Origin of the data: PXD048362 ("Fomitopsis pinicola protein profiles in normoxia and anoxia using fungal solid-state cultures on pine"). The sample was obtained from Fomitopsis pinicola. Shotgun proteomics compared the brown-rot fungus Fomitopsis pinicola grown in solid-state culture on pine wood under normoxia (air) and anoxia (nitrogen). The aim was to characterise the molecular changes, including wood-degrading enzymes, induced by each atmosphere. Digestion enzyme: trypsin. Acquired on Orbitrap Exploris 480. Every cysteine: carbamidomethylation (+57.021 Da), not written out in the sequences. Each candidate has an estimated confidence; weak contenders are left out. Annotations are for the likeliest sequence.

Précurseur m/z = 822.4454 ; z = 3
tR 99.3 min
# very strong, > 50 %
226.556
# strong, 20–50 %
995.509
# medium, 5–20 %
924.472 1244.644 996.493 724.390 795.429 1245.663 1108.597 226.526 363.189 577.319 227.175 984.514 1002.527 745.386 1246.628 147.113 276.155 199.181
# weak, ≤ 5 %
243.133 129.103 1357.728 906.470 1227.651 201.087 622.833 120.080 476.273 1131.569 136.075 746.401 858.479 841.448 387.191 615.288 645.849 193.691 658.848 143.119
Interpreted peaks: 120.08 = imm. F, 129.10 = y1-H2O, 147.11 = y1, 199.18 = a2, 201.09 = int AE, 227.18 = b2, 243.13 = int LE, 276.16 = y2, 363.19 = y3, 387.19 = int GSLE, 476.27 = y4, 577.32 = y5, 615.29 = b6-NH3, 724.39 = y6, 745.39 = b7, 795.43 = y7, 841.45 = b8-NH3, 858.48 = b8, 906.47 = y8-H2O, 924.47 = y8, 984.51 = b10-H2O, 995.51 = y9, 1002.53 = b10, 1108.60 = y10, 1227.65 = b12-NH3, 1244.64 = b12, 1357.73 = b13
ID: LIGNSM[Oxidation]ILGSLEILAEAFTLSEK [confident, 99%]
Molecular formula: C110H185N25O36S
Error: +0.4 ppm
Intensity explained: 53%
Order not shown by the fragments: G3-I7, G9-S10, L11-E12